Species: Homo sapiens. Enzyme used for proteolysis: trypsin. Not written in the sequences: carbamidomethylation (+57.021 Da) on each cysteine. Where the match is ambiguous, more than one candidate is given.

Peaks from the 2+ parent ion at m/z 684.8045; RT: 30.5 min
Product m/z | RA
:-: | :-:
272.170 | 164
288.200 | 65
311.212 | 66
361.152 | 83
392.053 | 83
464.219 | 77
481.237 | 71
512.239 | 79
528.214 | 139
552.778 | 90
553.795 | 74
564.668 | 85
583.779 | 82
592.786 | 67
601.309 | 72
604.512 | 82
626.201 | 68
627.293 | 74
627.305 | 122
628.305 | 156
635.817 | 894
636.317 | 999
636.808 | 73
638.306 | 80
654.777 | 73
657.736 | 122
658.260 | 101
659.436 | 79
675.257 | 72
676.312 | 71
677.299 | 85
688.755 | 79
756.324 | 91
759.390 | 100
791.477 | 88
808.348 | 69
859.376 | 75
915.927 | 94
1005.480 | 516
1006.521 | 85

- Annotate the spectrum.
  677.30 [y5] | 1005.48 [y8 +SQL] | 552.78 [y9^2 +V] | 601.31 [y10^2 +P] | 592.79 [y10-NH3^2] | 481.24 [b5-H3PO4] | 635.82 [precursor-H3PO4^2] | 636.32 [precursor-H3PO4^2 iso1]

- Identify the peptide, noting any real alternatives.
  1. S(+79.97)PVSQLDCLNR (prob. 99%)

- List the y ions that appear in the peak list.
  y5, y8, y9 and y10.

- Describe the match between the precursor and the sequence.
  The deviation from the calculated m/z of 684.8025 is +2.9 ppm.